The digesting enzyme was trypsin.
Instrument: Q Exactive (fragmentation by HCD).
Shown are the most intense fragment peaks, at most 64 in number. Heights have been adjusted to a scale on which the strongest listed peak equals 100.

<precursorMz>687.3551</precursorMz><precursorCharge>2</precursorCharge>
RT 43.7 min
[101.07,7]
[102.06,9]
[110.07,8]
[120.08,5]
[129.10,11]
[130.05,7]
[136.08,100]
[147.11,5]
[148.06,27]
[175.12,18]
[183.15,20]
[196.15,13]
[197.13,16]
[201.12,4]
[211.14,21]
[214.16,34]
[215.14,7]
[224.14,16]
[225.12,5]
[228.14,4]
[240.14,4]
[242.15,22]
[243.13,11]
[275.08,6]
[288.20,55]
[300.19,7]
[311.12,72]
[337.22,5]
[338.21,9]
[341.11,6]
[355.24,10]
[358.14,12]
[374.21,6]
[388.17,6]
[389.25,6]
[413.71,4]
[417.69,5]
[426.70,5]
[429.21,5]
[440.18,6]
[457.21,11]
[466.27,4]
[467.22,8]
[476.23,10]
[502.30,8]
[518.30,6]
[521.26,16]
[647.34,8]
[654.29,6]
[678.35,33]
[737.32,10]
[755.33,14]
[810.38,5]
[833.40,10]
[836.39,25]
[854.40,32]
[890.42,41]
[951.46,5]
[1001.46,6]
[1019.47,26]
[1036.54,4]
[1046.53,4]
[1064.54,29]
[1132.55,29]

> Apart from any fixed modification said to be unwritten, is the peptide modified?
No, none.

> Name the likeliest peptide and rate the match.
1. QLLEGGEEETLR | 99%

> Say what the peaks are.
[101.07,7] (a1)
[102.06,9] (E immonium)
[110.07,8] (?)
[120.08,5] (?)
[129.10,11] (?)
[130.05,7] (?)
[136.08,100] (?)
[147.11,5] (?)
[148.06,27] (?)
[175.12,18] (y1)
[183.15,20] (?)
[196.15,13] (?)
[197.13,16] (?)
[201.12,4] (?)
[211.14,21] (?)
[214.16,34] (a2)
[215.14,7] (?)
[224.14,16] (b2-H2O)
[225.12,5] (b2-NH3)
[228.14,4] (?)
[240.14,4] (?)
[242.15,22] (b2)
[243.13,11] (?)
[275.08,6] (?)
[288.20,55] (y2)
[300.19,7] (?)
[311.12,72] (?)
[337.22,5] (b3-H2O)
[338.21,9] (b3-NH3)
[341.11,6] (?)
[355.24,10] (b3)
[358.14,12] (?)
[374.21,6] (?)
[388.17,6] (?)
[389.25,6] (y3)
[413.71,4] (?)
[417.69,5] (?)
[426.70,5] (?)
[429.21,5] (?)
[440.18,6] (?)
[457.21,11] (?)
[466.27,4] (b4-H2O)
[467.22,8] (?)
[476.23,10] (?)
[502.30,8] (?)
[518.30,6] (y4)
[521.26,16] (?)
[647.34,8] (y5)
[654.29,6] (?)
[678.35,33] (prec-H2O++)
[737.32,10] (?)
[755.33,14] (?)
[810.38,5] (?)
[833.40,10] (y7)
[836.39,25] (?)
[854.40,32] (?)
[890.42,41] (y8)
[951.46,5] (?)
[1001.46,6] (y9-H2O)
[1019.47,26] (y9)
[1036.54,4] (?)
[1046.53,4] (?)
[1064.54,29] (?)
[1132.55,29] (y10)

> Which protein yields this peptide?
Unconventional myosin-Ic (MYO1C, O00159), residues 242 to 253.